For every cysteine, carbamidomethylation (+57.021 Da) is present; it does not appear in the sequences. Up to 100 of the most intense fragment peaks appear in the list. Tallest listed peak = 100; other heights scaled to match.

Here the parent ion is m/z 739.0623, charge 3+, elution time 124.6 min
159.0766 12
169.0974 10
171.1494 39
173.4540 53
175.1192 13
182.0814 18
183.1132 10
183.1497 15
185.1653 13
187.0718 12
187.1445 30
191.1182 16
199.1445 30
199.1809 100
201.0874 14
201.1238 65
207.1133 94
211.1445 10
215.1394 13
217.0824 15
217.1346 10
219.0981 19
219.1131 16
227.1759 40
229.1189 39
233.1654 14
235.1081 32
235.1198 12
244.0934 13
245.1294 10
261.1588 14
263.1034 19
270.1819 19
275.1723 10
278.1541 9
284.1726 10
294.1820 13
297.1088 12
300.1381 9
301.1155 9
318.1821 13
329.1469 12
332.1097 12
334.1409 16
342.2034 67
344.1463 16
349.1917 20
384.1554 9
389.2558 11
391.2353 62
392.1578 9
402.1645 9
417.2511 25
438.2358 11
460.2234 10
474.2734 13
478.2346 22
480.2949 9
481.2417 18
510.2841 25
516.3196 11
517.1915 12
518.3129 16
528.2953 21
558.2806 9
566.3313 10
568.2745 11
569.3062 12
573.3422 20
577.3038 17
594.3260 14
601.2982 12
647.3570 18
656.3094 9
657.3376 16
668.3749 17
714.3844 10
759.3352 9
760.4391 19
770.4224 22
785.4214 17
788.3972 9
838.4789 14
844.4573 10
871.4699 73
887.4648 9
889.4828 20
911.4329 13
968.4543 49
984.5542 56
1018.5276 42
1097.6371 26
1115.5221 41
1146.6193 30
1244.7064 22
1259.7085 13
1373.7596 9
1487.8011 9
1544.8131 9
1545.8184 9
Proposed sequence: LLDIDTGGGEFLLTLEHPFK
Chance of being right: 99%
PTMs: none
Elemental formula: C103H159N23O31
Monoisotopic mass: 2214.1572 Da
Error: +3.5 ppm
Bond coverage: 14 of 19
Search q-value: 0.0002
Organism: Fusobacterium nucleatum
Neutral mass: 2214.165 Da
Interpreted peaks: a2 = 199.1809; b2 = 227.1759; int(GGE) = 244.0934; y2 = 294.1820; int(GGGE) = 301.1155; int(GEF) = 334.1409; b3 = 342.2034; int(DID) = 344.1463; y3 = 391.2353; int(TLEH) = 481.2417; y4-H2O = 510.2841; y4 = 528.2953; y5 = 657.3376; y6 = 770.4224; y7 = 871.4699; y8 = 984.5542; y9 = 1097.6371; y10 = 1244.7064; y11 = 1373.7596; y13 = 1487.8011; y14 = 1544.8131; y14 iso1 = 1545.8184

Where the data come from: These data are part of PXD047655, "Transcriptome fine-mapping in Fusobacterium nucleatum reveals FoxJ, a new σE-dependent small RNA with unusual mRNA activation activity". In terms of species, the sample is from Fusobacterium nucleatum subsp. nucleatum ATCC 23726. The sample: strain: ATCC 23726; material: cells; genome: NZ_CP028109.1. The proteins underwent trypsin digestion. Tandem mass spectra were obtained on Orbitrap Fusion by means of HCD fragmentation.